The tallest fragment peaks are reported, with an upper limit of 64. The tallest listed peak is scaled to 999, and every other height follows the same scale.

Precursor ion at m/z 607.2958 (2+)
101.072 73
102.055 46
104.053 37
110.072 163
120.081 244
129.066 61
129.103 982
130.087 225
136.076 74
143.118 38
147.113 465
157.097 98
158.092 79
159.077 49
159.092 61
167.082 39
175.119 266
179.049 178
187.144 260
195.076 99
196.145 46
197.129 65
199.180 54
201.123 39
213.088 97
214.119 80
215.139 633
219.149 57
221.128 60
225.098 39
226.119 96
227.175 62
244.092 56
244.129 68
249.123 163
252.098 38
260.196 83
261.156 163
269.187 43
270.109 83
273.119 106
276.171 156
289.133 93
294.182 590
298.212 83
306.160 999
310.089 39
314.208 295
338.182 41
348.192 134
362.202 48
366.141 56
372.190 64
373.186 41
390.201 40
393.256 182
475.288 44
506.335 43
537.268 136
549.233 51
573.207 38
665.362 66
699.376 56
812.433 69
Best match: [Acetyl]-STGNFKFENK
Probability correct: 0.99
Could also be: none in contention
Formula: C54H80N14O18; Explained intensity: 32%; Bond coverage: 6 of 9; From protein: O-methyltransferase family 3 (NCU09674, Q1K6Q9); Location: 2-11; Taxon: Neurospora crassa; Order taken from the database: S1-N4
Assigned peaks:
a1: 102.055
imm F: 120.081
y1-H2O: 129.103
y1-NH3: 130.087
y1: 147.113
b2-H2O: 213.088
y2-NH3: 244.129
y2: 261.156
b3-H2O: 270.109
internal TGN: 273.119
y3-H2O: 372.190
y3: 390.201
y4: 537.268
b5: 549.233
y5: 665.362
y6: 812.433

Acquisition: The sample was obtained from Neurospora crassa. Recorded for this sample: strain: FGSC 2489; genotype: wild type; medium: Vogel's salts, pre-grown on 2% sucrose; treatment: D-galacturonic acid + L-rhamnose; dose: 1 mM each; time: 2 minute. Digested with trypsin. MS instrument: Q Exactive.